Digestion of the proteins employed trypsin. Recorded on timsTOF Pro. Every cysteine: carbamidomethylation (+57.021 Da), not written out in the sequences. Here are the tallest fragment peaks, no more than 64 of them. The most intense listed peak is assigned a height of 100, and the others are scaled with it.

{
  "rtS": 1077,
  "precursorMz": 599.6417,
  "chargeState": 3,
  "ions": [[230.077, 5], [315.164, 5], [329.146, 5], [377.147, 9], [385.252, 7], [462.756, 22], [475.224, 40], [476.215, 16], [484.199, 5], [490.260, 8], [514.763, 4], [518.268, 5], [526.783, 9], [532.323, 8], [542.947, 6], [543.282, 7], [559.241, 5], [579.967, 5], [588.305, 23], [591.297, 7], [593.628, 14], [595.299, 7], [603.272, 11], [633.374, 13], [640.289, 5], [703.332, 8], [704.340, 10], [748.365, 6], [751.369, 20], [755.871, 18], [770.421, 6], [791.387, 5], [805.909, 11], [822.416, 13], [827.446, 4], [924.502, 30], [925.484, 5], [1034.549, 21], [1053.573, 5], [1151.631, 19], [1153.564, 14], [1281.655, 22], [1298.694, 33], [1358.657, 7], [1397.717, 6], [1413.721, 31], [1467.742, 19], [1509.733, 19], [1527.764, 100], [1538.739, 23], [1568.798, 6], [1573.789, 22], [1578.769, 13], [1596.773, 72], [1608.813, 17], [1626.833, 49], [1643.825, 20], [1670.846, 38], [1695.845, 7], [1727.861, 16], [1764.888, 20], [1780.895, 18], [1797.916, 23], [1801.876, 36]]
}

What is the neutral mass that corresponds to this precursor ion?
With 1.00728 as the proton mass, (m/z − 1.00728) × 3 = 1795.903 Da.

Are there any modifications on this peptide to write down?
No, nothing to report.

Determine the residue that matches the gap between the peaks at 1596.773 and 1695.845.
They sit 99.072 apart, and that matches valine (V) (residue mass 99.068).

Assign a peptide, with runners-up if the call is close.
TVEWKPTGFYLNGER
Estimated probability: 0.90

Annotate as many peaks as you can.
475.224 is y4, 588.305 is y5, 751.369 is y6, 1153.564 is y10, 1281.655 is y11, 1467.742 is y12, 1596.773 is y13, 1695.845 is y14, 1578.769 is y13-H2O, 514.763 is b9-H2O++, 593.628 is p-H2O+++
Probable co-eluting peptide: ATVNDFVQPGHTFPLR (3+), giving 385.252 is y3, 532.323 is y4, 633.374 is y5, 827.446 is y7, 924.502 is y8, 1151.631 is y10, 1298.694 is y11, 1413.721 is y12, 1527.764 is y13, 1626.833 is y14